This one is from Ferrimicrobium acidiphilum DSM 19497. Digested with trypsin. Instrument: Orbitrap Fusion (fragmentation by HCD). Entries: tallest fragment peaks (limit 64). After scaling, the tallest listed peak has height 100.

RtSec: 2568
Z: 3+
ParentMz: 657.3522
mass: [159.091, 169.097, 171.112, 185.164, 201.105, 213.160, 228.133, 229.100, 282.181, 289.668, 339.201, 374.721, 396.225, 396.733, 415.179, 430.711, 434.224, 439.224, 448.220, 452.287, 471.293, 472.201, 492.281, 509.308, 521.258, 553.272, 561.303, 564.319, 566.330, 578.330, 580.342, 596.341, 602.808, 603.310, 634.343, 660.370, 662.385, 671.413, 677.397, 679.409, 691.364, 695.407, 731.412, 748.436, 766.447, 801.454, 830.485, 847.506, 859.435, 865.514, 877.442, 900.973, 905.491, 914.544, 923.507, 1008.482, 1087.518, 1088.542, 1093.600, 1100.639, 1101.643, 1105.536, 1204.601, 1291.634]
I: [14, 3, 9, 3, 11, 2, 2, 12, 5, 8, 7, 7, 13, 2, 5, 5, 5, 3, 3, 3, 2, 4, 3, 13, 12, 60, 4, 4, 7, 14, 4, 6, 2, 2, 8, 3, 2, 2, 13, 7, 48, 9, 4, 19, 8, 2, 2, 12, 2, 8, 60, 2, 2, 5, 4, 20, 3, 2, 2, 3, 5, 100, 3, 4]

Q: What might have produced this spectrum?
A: {"VAPALNLSVPMWGLSGTEK": "confident"}

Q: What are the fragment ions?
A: 434.224 (y(4)); 521.258 (y(5)); 634.343 (y(6)); 691.364 (y(7)); 877.442 (y(8)); 439.224 (y(8)²⁺); 1008.482 (y(9)); 1105.536 (y(10)); 553.272 (y(10)²⁺); 1204.601 (y(11)); 602.808 (y(11)²⁺); 1291.634 (y(12)); 171.112 (b(2)); 339.201 (b(4)); 452.287 (b(5)); 566.330 (b(6)); 679.409 (b(7)); 766.447 (b(8)); 865.514 (b(9)); 1093.600 (b(11)); 859.435 (y(8)-H2O); 430.711 (y(8)-NH3²⁺); 1087.518 (y(10)-H2O); 662.385 (b(7)-NH3); 748.436 (b(8)-H2O); 847.506 (b(9)-H2O); 169.097 (int AP); 201.105 (int PM-CO); 228.133 (int LN); 229.100 (int PM); 282.181 (int PAL); 396.225 (int PALN); 415.179 (int PMW); 472.201 (int PMWG); 509.308 (int PALNL); 596.341 (int PALNLS); 159.091 (imm. W); 603.310 (y(11)²⁺ isotope)

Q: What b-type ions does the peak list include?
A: b2, b4, b5, b6, b7, b8, b9 and b11.

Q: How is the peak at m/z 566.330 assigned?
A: m/z 566.330 is labelled b(6), which refers to the first 6 residues (VAPALN), charge 1+.

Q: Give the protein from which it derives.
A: Uncharacterized protein (FEAC_24950, A0A0D8FU75), residues 144 to 162.

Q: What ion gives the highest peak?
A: m/z 1105.536 is identified as y(10), representing the last 10 residues (PMWGLSGTEK), charge 1+.